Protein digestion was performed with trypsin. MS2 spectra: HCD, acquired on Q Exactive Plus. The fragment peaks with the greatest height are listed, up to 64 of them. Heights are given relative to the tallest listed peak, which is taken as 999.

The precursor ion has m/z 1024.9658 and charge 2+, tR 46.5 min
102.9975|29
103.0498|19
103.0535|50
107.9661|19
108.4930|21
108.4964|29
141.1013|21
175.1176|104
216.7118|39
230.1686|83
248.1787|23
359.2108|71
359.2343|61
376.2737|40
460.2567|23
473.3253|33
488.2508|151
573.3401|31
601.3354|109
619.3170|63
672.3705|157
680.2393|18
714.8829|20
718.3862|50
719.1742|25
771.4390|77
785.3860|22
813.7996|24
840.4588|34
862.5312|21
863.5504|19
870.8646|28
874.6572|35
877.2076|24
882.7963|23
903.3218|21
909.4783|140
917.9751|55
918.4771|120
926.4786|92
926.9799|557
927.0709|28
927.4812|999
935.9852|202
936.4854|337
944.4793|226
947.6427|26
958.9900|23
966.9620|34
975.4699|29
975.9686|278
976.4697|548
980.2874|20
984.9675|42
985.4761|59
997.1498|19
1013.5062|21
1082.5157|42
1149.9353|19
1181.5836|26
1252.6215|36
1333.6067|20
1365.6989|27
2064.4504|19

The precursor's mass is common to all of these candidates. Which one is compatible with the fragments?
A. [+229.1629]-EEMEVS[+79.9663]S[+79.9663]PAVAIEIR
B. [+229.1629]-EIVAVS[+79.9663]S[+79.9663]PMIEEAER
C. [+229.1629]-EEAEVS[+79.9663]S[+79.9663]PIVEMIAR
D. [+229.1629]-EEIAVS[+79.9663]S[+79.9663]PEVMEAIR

D fits best. The matched b and y ions number 3 for A, 2 for B, 6 for C and 10 for D.

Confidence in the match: 99%
Annotated peaks: 175.1176 [y1]; 230.1686 [intact tag]; 359.2108 [b1]; 359.2343 [y3]; 460.2567 [a2]; 488.2508 [b2]; 573.3401 [a3]; 601.3354 [b3]; 619.3170 [y5]; 672.3705 [b4]; 718.3862 [y6]; 771.4390 [b5]; 840.4588 [b6-H3PO4]; 944.4793 [y8]; 975.9686 [precursor-H3PO4++]; 976.4697 [precursor-H3PO4++ isotope]; 1013.5062 [y9-H3PO4]